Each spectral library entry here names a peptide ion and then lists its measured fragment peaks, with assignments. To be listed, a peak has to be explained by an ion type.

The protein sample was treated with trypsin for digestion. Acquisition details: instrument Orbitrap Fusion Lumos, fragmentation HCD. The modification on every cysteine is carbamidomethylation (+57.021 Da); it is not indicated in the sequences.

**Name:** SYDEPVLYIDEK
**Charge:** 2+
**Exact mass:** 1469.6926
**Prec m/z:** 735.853
m/z (Th) | int | assignment
129.103 | 70 | y(1)-H2O
130.087 | 19 | y(1)-NH3
136.076 | 88 | Imm-Y
147.113 | 29 | y(1)
223.108 | 100 | a(2)
251.103 | 22 | b(2)
366.131 | 25 | b(3)
667.332 | 16 | y(5)
780.414 | 14 | y(6)
976.535 | 38 | y(8)
$$$$
Estimated probability: 99%

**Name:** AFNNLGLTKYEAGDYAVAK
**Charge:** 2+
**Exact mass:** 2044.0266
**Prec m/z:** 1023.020
m/z (Th) | int | assignment
120.081 | 17 | Imm-F
129.103 | 52 | y(1)-H2O
130.087 | 21 | y(1)-NH3
136.076 | 40 | Imm-Y
147.113 | 41 | y(1)
191.118 | 27 | a(2)
200.140 | 21 | y(2)-H2O
218.150 | 100 | y(2)
219.113 | 13 | b(2)
229.094 | 22 | internal NN
317.219 | 47 | y(3)
333.157 | 19 | b(3)
388.257 | 29 | y(4)
447.200 | 41 | b(4)
532.289 | 20 | a(5)
543.258 | 18 | b(5)-NH3
551.320 | 48 | y(5)
560.284 | 38 | b(5)
600.280 | 18 | b(6)-NH3
713.364 | 19 | b(7)-NH3
723.369 | 18 | y(7)
747.867 | 18 | b(14) 2+
794.406 | 28 | y(8)
913.969 | 13 | y(17) 2+
914.471 | 20 | y(17) 2+ iso1
923.448 | 23 | y(9)
1014.513 | 26 | p-NH3 2+
1086.513 | 51 | y(10)
1122.595 | 13 | b(10)
1214.605 | 26 | y(11)
1251.635 | 14 | b(11)
1315.654 | 41 | y(12)
1485.760 | 42 | y(14)
1494.723 | 18 | b(14)
1495.728 | 19 | b(14) iso1
$$$$
Estimated probability: 99%

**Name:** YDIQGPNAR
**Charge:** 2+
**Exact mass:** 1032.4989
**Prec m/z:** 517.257
m/z (Th) | int | assignment
84.045 | 12 | Imm-Q-NH3
86.097 | 100 | Imm-L/I
101.071 | 13 | Imm-Q
136.076 | 35 | Imm-Y
175.120 | 9 | y(1)
242.151 | 8 | internal IQ
251.104 | 10 | a(2)
279.099 | 25 | b(2)
457.253 | 10 | y(4)
514.275 | 54 | y(5)
625.308 | 7 | y(6)-NH3
642.333 | 33 | y(6)
755.417 | 12 | y(7)
$$$$
Estimated probability: 99%

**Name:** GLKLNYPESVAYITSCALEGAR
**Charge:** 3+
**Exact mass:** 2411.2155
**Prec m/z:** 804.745
m/z (Th) | int | assignment
136.076 | 41 | Imm-Y
175.120 | 14 | y(1)
215.140 | 9 | internal IT
227.103 | 9 | internal PE
258.109 | 19 | internal EGA
303.179 | 24 | y(3)
371.194 | 16 | internal ALEG
432.222 | 17 | y(4)
484.243 | 8 | internal PESVA
519.295 | 13 | internal KLNY
545.307 | 15 | y(5)
586.821 | 7 | b(11) 2+
616.344 | 20 | y(6)
647.306 | 8 | internal PESVAY
689.401 | 22 | b(6)
776.375 | 30 | y(7)
863.407 | 54 | y(8)
964.455 | 100 | y(9)
1002.527 | 8 | b(9)
1046.533 | 10 | b(19)-H2O 2+
1077.539 | 32 | y(10)
1172.634 | 23 | b(11)
1240.605 | 21 | y(11)
1311.639 | 10 | y(12)
1335.698 | 15 | b(12)
$$$$
Estimated probability: 99%